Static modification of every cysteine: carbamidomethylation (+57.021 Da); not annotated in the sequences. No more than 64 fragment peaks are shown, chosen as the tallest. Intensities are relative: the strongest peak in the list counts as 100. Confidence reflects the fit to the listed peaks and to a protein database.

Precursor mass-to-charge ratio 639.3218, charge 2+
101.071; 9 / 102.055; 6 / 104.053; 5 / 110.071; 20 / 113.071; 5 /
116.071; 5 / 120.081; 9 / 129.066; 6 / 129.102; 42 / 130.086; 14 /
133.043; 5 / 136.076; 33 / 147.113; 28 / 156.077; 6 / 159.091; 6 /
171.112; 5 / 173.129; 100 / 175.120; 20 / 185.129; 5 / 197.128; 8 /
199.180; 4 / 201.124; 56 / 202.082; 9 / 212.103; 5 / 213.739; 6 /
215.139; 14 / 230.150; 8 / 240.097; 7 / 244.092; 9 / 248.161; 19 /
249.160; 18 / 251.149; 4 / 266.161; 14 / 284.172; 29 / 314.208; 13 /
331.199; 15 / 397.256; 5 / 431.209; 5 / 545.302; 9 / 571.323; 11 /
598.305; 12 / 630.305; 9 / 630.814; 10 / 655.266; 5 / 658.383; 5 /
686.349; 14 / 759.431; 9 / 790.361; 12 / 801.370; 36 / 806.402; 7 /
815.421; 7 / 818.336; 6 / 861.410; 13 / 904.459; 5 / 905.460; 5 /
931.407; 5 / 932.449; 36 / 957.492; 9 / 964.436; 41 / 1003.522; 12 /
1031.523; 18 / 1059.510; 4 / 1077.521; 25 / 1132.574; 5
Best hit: SILYDDSSIHK
Confidence in the match: 0.99
Modifications: none; Precursor error: -0.7 ppm; Matched intensity: 55%; Bonds covered: 8 of 10; Source protein: Proteasome subunit alpha type (DPMN_075789, A0A9D3YL62); Residues: 53-63; Precursor neutral mass: 1276.629 Da
Explained peaks:
immonium H: 110.071
y1-H2O: 129.102
y1-NH3: 130.086
immonium Y: 136.076
y1: 147.113
a2: 173.129
b2: 201.124
internal IH: 251.149
y2-H2O: 266.161
y2: 284.172
b3: 314.208
y3: 397.256
y5: 571.323
p-NH3^2: 630.814
y6: 686.349
y7: 801.370
y8: 964.436
y9-H2O: 1059.510
y9: 1077.521

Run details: The sample is from Dreissena rostriformis bugensis. Experimental condition: material: digestive gland. Proteins were digested with trypsin. The mass spectrometer used for acquisition was Q Exactive HF-X.